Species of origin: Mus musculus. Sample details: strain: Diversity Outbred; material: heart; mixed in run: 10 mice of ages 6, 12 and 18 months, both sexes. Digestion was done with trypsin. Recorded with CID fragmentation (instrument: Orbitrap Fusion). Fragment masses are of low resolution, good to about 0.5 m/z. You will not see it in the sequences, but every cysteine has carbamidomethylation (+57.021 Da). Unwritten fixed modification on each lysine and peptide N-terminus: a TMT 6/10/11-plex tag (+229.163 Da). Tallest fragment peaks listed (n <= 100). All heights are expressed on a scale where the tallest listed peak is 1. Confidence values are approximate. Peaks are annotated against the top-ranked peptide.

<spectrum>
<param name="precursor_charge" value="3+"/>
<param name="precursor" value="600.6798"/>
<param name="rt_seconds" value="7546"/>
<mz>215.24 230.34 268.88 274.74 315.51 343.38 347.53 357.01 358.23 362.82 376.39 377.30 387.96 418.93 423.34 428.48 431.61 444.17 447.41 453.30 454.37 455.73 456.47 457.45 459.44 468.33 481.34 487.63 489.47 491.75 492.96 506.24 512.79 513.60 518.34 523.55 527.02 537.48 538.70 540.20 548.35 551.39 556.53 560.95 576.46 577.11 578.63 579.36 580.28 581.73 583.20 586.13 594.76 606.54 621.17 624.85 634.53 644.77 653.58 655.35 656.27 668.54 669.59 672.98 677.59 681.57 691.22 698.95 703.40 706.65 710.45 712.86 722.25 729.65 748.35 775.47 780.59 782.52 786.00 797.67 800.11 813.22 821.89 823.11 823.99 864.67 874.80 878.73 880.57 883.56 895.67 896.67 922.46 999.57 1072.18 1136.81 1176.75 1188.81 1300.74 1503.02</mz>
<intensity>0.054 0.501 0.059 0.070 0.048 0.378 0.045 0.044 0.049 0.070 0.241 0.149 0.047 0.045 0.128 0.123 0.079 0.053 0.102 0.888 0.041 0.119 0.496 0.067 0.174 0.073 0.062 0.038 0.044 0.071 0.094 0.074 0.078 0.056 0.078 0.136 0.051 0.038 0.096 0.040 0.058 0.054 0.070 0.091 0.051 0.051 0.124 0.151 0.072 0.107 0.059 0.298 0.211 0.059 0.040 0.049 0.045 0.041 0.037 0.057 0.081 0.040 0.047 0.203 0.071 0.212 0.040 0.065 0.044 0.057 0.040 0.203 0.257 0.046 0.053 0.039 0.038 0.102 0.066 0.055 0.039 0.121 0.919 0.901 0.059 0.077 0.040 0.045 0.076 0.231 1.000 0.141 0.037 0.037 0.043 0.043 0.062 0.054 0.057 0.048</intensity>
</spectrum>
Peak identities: 343.38 b1, 376.39 y1, 428.48 a2, 456.47 b2, 457.45 b2 M+1, 459.44 b6^2, 523.55 y2, 594.76 precursor-H2O^3, 606.54 y3-H2O, 653.58 a4, 672.98 y10^2, 681.57 y4 or b4, 712.86 b11^2, 729.65 y11^2, 780.59 b5, 782.52 y5, 883.56 y6, 1176.75 b9
ID: LLPQVDTTGTFK, carrying a sodium ion in place of a proton (+21.982 Da) at an undetermined site, 90%
Protein: Long-chain fatty acid transport protein 1 (Slc27a1, Q60714)
Taxon: Mus musculus